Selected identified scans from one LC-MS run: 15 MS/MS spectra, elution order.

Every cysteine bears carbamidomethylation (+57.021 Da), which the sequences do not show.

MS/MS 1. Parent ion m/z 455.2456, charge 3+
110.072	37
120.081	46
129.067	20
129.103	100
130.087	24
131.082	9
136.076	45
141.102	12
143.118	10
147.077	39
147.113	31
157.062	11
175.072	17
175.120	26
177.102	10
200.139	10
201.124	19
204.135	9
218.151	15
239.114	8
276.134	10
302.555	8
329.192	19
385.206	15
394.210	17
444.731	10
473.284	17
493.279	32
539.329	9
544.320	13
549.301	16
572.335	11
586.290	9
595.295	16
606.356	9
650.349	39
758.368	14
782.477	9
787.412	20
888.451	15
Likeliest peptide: AKKEEGDIFQAK
Confidence: 90%
Bond coverage: 5 of 11; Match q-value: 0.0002; Protein: Large ribosomal subunit protein eL6 (GEV33_004685, A0A8J6LME8); Residues: 960-971
Marked peaks: y1-H2O at 129.103; imm. F at 120.081; y4 at 493.279; y1 at 147.113; y1-NH3 at 130.087; y2-NH3 at 201.124; y2 at 218.151; b7 at 758.368; b2 at 200.139; y5 at 606.356
Probable second peptide in the scan: SSSDVTHTSISSR/3 at m/z 455.22, with b2 at 175.072; y1 at 175.120; y5 at 549.301; y6 at 650.349; y7 at 787.412; y8 at 888.451

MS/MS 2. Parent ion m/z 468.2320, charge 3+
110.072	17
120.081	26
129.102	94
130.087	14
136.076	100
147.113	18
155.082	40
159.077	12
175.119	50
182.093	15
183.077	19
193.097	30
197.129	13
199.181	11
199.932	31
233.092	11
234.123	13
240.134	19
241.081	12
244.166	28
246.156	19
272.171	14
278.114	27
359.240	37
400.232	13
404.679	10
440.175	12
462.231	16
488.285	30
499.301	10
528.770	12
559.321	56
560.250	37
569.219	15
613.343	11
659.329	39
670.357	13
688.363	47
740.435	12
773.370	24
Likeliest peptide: QAEEEKEAELAR
Confidence: 99%
Bond coverage: 6 of 11; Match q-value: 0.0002; Protein: Uncharacterized protein (GEV33_007844, A0A8J6HA49); Residues: 466-477
Marked peaks: y5 at 559.321; y1 at 175.119; y6 at 688.363; y3 at 359.240; y4 at 488.285; b2-NH3 at 183.077; y2 at 246.156; precursor-H2O 3+ at 462.231; b5-H2O at 569.219; b2-H2O at 182.093; y6-H2O at 670.357; b4-H2O at 440.175; y9-H2O 2+ at 528.770

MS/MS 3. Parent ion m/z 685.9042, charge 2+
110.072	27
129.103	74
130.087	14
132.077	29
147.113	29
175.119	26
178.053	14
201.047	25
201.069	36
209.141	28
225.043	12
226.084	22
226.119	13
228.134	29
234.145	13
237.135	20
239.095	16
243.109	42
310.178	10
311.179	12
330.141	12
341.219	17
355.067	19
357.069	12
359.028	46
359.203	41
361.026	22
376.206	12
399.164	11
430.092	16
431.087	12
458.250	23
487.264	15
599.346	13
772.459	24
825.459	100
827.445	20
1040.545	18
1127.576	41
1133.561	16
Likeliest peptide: KKLNDPQLTVSK
Confidence: 90%
Bond coverage: 3 of 11; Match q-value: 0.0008; Protein: carbonyl reductase (NADPH) (GEV33_006520, A0A8J6HKG1); Residues: 1550-1561
Marked peaks: y1-H2O at 129.103; y1 at 147.113; y7 at 772.459; y1-NH3 at 130.087; b5 at 599.346; y2 at 234.145
Probable second peptide in the scan: NQSSQPQIQPSR/2 at m/z 685.34, with y1 at 175.119; b2 at 243.109; b3 at 330.141; y3 at 359.203; y4 at 487.264; y7 at 825.459; y9 at 1040.545; y10 at 1127.576

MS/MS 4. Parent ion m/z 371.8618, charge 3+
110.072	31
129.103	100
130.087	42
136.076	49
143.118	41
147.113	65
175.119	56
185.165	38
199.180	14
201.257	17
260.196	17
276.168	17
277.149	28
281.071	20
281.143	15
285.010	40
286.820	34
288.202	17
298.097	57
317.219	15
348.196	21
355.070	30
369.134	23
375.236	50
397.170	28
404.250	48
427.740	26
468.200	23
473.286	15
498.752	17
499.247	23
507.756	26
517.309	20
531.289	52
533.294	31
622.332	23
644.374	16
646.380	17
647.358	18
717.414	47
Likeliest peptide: VCHALESGLK
Confidence: 99%
Bond coverage: 9 of 9; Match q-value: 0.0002; Protein: Triosephosphate isomerase (tpi, Q8MPF2); Residues: 112-121
Marked peaks: y1-H2O at 129.103; y1 at 147.113; y4 at 404.250; y7 at 717.414; y1-NH3 at 130.087; y5 at 533.294; imm. H at 110.072; b3 at 397.170; y8 2+ at 427.740; y9 2+ at 507.756; b4 at 468.200; int. CHA at 369.134; y9-NH3 2+ at 499.247; y2 at 260.196; y9-H2O 2+ at 498.752; y6 at 646.380; y3 at 317.219

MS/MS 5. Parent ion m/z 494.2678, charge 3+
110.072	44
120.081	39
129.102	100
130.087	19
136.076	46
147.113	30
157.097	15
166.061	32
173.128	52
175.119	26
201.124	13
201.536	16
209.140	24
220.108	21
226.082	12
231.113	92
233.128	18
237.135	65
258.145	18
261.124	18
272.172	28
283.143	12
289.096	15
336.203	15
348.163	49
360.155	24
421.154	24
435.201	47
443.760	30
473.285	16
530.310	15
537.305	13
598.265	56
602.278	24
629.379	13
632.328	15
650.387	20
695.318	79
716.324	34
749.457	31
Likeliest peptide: SLQEVGTHVQQVR
Confidence: 90%
Bond coverage: 4 of 12; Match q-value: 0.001
Marked peaks: a2 at 173.128; imm. H at 110.072; y1 at 175.119; y4 at 530.310; y11-NH3 2+ at 632.328; y5 at 629.379; b2 at 201.124
Probable second peptide in the scan: VHVILNYK/2 at m/z 493.29, with y1 at 147.113; b2 at 237.135; b3 at 336.203; y4 at 537.305; y5 at 650.387; y6 at 749.457

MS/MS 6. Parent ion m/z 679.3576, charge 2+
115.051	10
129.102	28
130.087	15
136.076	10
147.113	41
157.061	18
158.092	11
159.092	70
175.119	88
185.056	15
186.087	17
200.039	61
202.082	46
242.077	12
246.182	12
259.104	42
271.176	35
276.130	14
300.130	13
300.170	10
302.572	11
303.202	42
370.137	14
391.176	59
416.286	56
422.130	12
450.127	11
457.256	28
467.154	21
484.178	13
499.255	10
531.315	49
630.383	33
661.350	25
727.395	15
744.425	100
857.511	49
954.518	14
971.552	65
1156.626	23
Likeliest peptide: SNGQNLNVDLGVK
Confidence: 99%
Bond coverage: 11 of 12; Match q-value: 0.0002; Protein: Apolipophorin (GEV33_014302, A0A8J6LD42); Residues: 1603-1615
Marked peaks: y7 at 744.425; y9 at 971.552; y4 at 416.286; y5 at 531.315; y8 at 857.511; b2 at 202.082; y3 at 303.202; b3 at 259.104; y1 at 147.113; y6 at 630.383; y1-H2O at 129.102; y11 at 1156.626; int. GQ at 186.087; y7-NH3 at 727.395; b2-NH3 at 185.056; y1-NH3 at 130.087; y9-NH3 at 954.518; b4-NH3 at 370.137; int. NGQ at 300.130; b5-NH3 at 484.178; b3-NH3 at 242.077; y2 at 246.182; int. GQ-CO at 158.092

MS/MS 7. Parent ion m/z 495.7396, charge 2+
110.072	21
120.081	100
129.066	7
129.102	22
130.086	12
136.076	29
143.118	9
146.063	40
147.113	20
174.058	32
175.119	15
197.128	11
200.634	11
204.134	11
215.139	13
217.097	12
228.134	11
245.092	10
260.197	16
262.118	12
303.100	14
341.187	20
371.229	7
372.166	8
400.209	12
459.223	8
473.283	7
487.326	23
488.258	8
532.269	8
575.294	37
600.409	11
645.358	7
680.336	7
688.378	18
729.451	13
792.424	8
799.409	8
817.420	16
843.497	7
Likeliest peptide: [Acetyl]-MEISFHGK
Confidence: 99%
Bond coverage: 6 of 7; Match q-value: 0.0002; Protein: Death domain-containing protein (GEV33_011212, A0A8J6L931); Residues: 1-8
Marked peaks: imm. F at 120.081; a1 at 146.063; y5 at 575.294; b1 at 174.058; y1-H2O at 129.102; imm. H at 110.072; y1 at 147.113; y6 at 688.378; y7 at 817.420; b2 at 303.100; y7-H2O 2+ at 400.209; y1-NH3 at 130.086; y2 at 204.134; int. SFH at 372.166; y7-H2O at 799.409; y4 at 488.258

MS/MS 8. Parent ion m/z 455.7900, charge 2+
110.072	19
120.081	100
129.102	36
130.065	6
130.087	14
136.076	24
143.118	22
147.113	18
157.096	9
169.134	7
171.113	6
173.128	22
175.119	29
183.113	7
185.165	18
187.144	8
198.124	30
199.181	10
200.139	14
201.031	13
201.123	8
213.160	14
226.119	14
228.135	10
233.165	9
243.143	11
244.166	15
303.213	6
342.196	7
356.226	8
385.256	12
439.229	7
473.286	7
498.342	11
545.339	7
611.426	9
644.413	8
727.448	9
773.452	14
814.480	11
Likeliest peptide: EAVILPIR
Confidence: 90%
Bond coverage: 4 of 7; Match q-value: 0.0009; Protein: vesicle-fusing ATPase (GEV33_013685, A0A8J6L7S2); Residues: 144-151
Marked peaks: y1 at 175.119; y3 at 385.256; y4 at 498.342; y5 at 611.426

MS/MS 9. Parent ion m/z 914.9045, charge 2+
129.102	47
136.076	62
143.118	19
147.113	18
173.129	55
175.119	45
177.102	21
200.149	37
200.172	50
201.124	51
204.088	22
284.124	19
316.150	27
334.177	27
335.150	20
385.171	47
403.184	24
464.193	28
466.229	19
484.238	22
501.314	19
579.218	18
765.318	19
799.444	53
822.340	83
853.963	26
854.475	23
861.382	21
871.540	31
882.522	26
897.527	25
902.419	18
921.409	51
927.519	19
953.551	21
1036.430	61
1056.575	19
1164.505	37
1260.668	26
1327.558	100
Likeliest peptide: TVDSVYQDVGSVDECR
Confidence: 99%
Bond coverage: 13 of 15; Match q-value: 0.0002; Protein: ZP domain-containing protein (GEV33_013273, A0A8J6H7L0); Residues: 177-192
Marked peaks: y11 at 1327.558; y7 at 822.340; imm. Y at 136.076; y9 at 1036.430; a2 at 173.129; y8 at 921.409; b2 at 201.124; b4-H2O at 385.171; y1 at 175.119; y10 at 1164.505; y3 at 464.193; b3 at 316.150; b4 at 403.184; b5-H2O at 484.238; y2 at 335.150; y6 at 765.318; y4 at 579.218
Probable second peptide in the scan: GIYAYGFEKPSAIQQR/2 at m/z 914.47, with b3 at 334.177; y7 at 799.444; y9 at 1056.575; y11 at 1260.668

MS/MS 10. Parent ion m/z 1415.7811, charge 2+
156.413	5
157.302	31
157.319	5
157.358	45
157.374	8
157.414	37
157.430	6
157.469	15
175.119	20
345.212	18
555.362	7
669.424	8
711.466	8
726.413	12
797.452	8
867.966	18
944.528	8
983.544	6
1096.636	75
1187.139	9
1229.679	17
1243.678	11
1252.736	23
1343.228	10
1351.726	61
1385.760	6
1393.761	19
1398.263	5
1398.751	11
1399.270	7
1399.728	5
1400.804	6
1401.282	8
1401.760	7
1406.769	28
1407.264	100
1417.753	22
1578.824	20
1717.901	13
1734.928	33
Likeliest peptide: RVVISRPTGPSGQGNLDISVAGPNIPTK
Confidence: 90%
Bond coverage: 8 of 27; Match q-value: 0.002
Marked peaks: precursor-NH3 2+ at 1407.264; y11 at 1096.636; b17 at 1734.928; precursor-H2O 2+ at 1406.769; y3 at 345.212; b17 2+ at 867.966; b17-NH3 at 1717.901; y7 at 726.413; b25 2+ at 1243.678; b24 2+ at 1187.139; b6 at 711.466; y8 at 797.452; b5 at 555.362; y10 at 983.544

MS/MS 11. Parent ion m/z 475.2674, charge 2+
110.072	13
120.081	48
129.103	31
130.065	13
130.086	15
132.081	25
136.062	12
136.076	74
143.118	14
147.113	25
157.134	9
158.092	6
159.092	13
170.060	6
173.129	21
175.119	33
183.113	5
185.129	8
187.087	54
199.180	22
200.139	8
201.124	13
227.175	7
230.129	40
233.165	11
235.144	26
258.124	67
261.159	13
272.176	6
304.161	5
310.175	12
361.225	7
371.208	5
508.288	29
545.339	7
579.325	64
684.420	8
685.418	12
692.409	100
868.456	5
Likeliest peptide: AWLAFSVR
Confidence: 99%
Bond coverage: 4 of 7; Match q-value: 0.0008; Protein: Hcy-binding domain-containing protein (GEV33_005349, A0A8J6HN40); Residues: 88-95
Marked peaks: y6 at 692.409; b2 at 258.124; y5 at 579.325; imm. F at 120.081; a2 at 230.129; y1 at 175.119; y4 at 508.288; imm. W at 159.092; int. LA-CO at 157.134; int. LA at 185.129; y1-NH3 at 158.092; b3 at 371.208

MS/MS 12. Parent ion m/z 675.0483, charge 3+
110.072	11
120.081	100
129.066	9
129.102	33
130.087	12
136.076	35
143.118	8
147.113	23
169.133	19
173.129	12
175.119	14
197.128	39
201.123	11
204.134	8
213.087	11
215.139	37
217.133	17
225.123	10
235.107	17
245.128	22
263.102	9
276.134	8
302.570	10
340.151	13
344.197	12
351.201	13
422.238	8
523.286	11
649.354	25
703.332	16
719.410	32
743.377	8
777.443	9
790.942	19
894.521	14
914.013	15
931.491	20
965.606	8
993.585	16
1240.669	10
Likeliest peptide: VPFVPRPSLVPDPVTAFGK
Confidence: 99%
Bond coverage: 11 of 18; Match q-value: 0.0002; Protein: Uncharacterized protein (GEV33_007844, A0A8J6HA49); Residues: 35-53
Marked peaks: imm. F at 120.081; b2 at 197.128; y1-H2O at 129.102; y7 at 719.410; y1 at 147.113; int. PF at 245.128; y9 at 931.491; y15 2+ at 790.942; a2 at 169.133; int. PF-CO at 217.133; b9 at 993.585; y17 2+ at 914.013; y3 at 351.201; int. SL-CO at 173.129; b3 at 344.197; y1-NH3 at 130.087; int. SL at 201.123; y5 at 523.286; int. PD at 213.087; y4 at 422.238; int. AFG at 276.134; y2 at 204.134

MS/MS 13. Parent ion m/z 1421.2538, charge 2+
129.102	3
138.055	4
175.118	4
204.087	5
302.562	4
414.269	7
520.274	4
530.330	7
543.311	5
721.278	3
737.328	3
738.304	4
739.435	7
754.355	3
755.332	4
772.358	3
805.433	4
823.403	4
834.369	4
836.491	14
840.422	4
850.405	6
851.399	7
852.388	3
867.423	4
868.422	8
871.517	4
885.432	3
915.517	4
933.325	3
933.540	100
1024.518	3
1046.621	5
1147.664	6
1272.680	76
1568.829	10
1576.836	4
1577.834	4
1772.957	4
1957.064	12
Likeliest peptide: LTNGNTNGLPSPVTNDVTLPPPVEGPLK
Confidence: 90%
Bond coverage: 11 of 27; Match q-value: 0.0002; Protein: Uncharacterized protein (GEV33_013945, A0A8J6L5X4); Residues: 525-552
Marked peaks: y9 at 933.540; y8 at 836.491; y19 at 1957.064; b9-NH3 at 868.422; y7 at 739.435; y4 at 414.269; y11 at 1147.664; y10 at 1046.621; y5 at 543.311; int. PPPVE at 520.274; b9-H2O at 867.423; b8-NH3 at 755.332; y15 isotope at 1577.834; y9-H2O at 915.517; y15 at 1576.836; y17 at 1772.957; b9 at 885.432; y1-H2O at 129.102; b8-H2O at 754.355; b8 at 772.358

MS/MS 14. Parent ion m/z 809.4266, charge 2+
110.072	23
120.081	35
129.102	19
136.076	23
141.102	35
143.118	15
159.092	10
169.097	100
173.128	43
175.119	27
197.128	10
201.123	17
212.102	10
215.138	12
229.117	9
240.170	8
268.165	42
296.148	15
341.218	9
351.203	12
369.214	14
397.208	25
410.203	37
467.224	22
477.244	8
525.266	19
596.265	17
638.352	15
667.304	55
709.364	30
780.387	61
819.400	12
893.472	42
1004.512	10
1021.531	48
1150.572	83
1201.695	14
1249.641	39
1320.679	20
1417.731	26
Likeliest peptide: SLPAVEQLLAEYER
Confidence: 99%
Bond coverage: 11 of 13; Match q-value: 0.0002; Protein: Apolipophorin (GEV33_014302, A0A8J6LD42); Residues: 2636-2649
Marked peaks: int. PA at 169.097; y9 at 1150.572; y6 at 780.387; y5 at 667.304; y8 at 1021.531; a2 at 173.128; int. PAV at 268.165; y7 at 893.472; y10 at 1249.641; int. PA-CO at 141.102; y12 2+ at 709.364; y1 at 175.119; y12 at 1417.731; int. PAVE at 397.208; imm. Y at 136.076; y3 at 467.224; y11 at 1320.679; int. PAVEQ at 525.266; y4 at 596.265; b2 at 201.123; int. PAVEQL at 638.352; b4 at 369.214; b4-H2O at 351.203; y8-NH3 at 1004.512; a4 at 341.218; int. VE at 229.117

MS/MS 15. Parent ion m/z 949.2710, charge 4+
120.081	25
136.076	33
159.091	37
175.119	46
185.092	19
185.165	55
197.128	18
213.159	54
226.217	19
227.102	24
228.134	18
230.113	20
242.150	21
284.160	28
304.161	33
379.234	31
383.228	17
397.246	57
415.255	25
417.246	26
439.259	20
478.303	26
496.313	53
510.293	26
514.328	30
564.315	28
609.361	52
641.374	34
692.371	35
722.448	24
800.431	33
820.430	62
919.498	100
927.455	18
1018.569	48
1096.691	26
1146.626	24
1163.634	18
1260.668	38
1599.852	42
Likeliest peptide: IVTTVPVLEAVITQETLAQTSPELNQVVQQFIER
Confidence: 90%
Bond coverage: 14 of 33; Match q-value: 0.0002; Protein: Uncharacterized protein (GEV33_011559, A0A8J6HBW1); Residues: 6052-6085
Marked peaks: y7 at 919.498; y6 at 820.430; b4-H2O at 397.246; a2 at 185.165; b2 at 213.159; b5-H2O at 496.313; int. PVLEAV at 609.361; y8 at 1018.569; y1 at 175.119; y13 at 1599.852; y10 at 1260.668; y5 at 692.371; y13 2+ at 800.431; y2 at 304.161; b5 at 514.328; y4 at 564.315; y3 at 417.246; int. PVLEA at 510.293; b4 at 415.255; imm. F at 120.081; int. PE at 227.102; y9 at 1146.626; int. PVLE at 439.259; int. TQ at 230.113; int. SP at 185.092; int. VP at 197.128; int. LN at 228.134

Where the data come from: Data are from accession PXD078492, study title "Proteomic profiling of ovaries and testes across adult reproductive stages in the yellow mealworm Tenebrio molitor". Source organism: Tenebrio molitor. The study profiles the proteomes of adult yellow mealworm gonads to follow reproductive ageing. Ovaries and testes were taken from one eclosion cohort at 1, 20 and 50 days after eclosion: newly emerged adults, peak oviposition and post-peak. Recorded for this sample: material: ovary; time: 1 days post-eclosion. The protease here was trypsin. The measurements used Q Exactive HF as the mass spectrometer and HCD for fragmentation.